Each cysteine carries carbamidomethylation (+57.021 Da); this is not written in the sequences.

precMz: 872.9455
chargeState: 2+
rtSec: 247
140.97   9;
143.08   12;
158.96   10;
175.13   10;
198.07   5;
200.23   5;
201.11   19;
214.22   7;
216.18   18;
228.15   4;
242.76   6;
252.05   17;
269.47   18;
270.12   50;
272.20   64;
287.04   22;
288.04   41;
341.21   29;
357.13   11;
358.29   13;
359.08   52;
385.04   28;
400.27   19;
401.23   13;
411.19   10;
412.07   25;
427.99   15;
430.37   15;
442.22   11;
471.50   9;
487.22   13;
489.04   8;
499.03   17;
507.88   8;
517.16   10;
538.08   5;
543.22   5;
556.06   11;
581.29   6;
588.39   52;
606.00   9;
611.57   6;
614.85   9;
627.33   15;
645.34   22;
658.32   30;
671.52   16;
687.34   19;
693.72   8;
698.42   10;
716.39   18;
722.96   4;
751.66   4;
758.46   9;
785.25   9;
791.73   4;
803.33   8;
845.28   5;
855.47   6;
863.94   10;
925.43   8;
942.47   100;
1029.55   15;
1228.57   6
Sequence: ASEAASQASPSAVTSKPR, 99%
PTMs: none | Chemical formula: C71H121N23O28 | Calculated monoisotopic mass: 1743.8751 Da | Matched intensity: 68% | Bond coverage: 16 of 17 | Measured neutral mass: 1743.876 Da
Peak assignments:
b2-H2O	140.97
b2	158.96
y1	175.13
b3-H2O	270.12
y2	272.20
b3	288.04
b4-H2O	341.21
b4	359.08
y3	400.27
b5-H2O	412.07
b5	430.37
y4	487.22
a6	489.04
b6-H2O	499.03
b6	517.16
y5	588.39
y12-H2O^2+	606.00
y12^2+	614.85
b7-H2O	627.33
b7	645.34
y13^2+	658.32
y6	687.34
b8-H2O	698.42
b8	716.39
y7	758.46
b9	803.33
y8	845.28
precursor-H2O^2+	863.94
y9-NH3	925.43
y9	942.47
y10	1029.55
y12	1228.57

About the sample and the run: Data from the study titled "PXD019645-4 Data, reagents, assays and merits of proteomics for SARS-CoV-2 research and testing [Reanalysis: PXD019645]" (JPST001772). Proteins were proteolysed with trypsin. Source instrument: Orbitrap Fusion Lumos. Fragment masses are of low resolution, good to about 0.5 m/z.